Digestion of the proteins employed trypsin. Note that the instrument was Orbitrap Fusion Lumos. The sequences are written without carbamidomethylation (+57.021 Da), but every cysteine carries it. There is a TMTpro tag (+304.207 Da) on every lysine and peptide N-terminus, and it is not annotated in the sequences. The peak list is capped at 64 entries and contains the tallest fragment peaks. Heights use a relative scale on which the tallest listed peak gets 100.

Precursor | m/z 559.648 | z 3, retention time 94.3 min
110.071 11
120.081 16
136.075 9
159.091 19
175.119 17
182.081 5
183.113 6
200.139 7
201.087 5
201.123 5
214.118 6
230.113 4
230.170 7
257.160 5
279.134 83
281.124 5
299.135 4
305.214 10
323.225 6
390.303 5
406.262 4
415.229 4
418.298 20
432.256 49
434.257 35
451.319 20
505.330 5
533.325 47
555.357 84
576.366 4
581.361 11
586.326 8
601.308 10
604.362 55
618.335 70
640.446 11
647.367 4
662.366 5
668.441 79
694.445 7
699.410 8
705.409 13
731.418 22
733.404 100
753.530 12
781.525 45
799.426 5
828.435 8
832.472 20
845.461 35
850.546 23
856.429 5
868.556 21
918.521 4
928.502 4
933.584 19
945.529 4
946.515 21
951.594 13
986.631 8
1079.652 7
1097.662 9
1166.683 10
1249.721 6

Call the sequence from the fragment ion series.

From precursor m/z 559.648 and charge 3+, the neutral mass comes to 1675.922 Da.

The y-ion series, read from the C-terminus, with a start of 19.018 (water plus a proton):
y1 175.119: +156.101 = R
y 432.256: +257.137 = a gap that may be R + T (this step gives no order)
y 618.335: +186.079 = W
y 731.418: +113.083 = L/I
y 845.461: +114.043 = N
What remains between the final y ion and the whole peptide (MH+)? 831.47 = residues not identified by this step

Reading the b ions from the N-terminus, with a proton (1.007) as the start:
b1 434.257: +433.250 = E with the terminal +304.21
b2 533.325: +99.068 = V
b3 604.362: +71.037 = A
b4 733.404: +129.042 = E
b5 832.472: +99.068 = V
b6 946.515: +114.043 = N

Reading, N- to C-terminus: EVAEVNLW<gap 257.137>R (unresolved stretches are given as masses). L is written for L/I.

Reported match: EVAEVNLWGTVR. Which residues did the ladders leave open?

GTV weighs 257.138, for the gap of 257.137.
Peptide mass: 1675.922 Da (calculated).

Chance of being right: 99%
Fragment matches:
ion	m/z
y(1)	175.119
y(4)	432.256
y(5)	618.335
y(6)	731.418
y(7)	845.461
b(1)	434.257
b(2)	533.325
b(3)	604.362
b(4)	733.404
b(5)	832.472
b(6)	946.515
y(2)-NH3	257.160
y(4)-NH3	415.229
y(5)-NH3	601.308
y(7)-NH3	828.435
b(6)-H2O	928.502
a(1)	406.262
a(2)	505.330
a(3)	576.366
a(4)	705.409
a(6)	918.521
int(TV-H2O)	183.113
int(AE)	201.087
int(TV)	201.123
int(VN)	214.118
imm. W	159.091
tag ion	305.214